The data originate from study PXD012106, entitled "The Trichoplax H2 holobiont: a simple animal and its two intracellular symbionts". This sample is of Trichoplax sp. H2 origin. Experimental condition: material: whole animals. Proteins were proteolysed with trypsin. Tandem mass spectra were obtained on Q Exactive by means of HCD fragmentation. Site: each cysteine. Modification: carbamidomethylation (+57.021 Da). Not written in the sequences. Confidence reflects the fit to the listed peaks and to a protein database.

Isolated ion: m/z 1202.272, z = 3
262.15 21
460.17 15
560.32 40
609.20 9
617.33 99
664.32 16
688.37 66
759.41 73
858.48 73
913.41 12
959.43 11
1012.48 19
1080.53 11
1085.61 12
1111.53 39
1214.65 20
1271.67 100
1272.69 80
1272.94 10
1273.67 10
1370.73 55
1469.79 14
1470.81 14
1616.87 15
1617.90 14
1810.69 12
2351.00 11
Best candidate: IGLPEDCGAVVSFLASDDAAFVVGENIVAAGGQLSR (fairly confident)
Chemical formula: C157H250N42O53S
Calculated mass: 3603.7879 Da
Intensity explained: 76%
Bond coverage: 15 of 35
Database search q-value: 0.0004
Source protein: Dehydrogenase/reductase SDR family member 4 (TRIADDRAFT_37528, B3RV42)
Protein positions: 218-253
Order not shown by the fragments: I1-A9, S12-A20, N26-I27, G32-L34, S35-R36
Peaks accounted for: 262.15 = y2+; 560.32 = y5+; 617.33 = y6+; 688.37 = y7+; 759.41 = y8+; 858.48 = y9+; 913.41 = b9+; 1012.48 = b10+; 1085.61 = y11+; 1111.53 = b11+; 1214.65 = y12+; 1271.67 = y13+; 1370.73 = y14+; 1469.79 = y15+; 1616.87 = y16+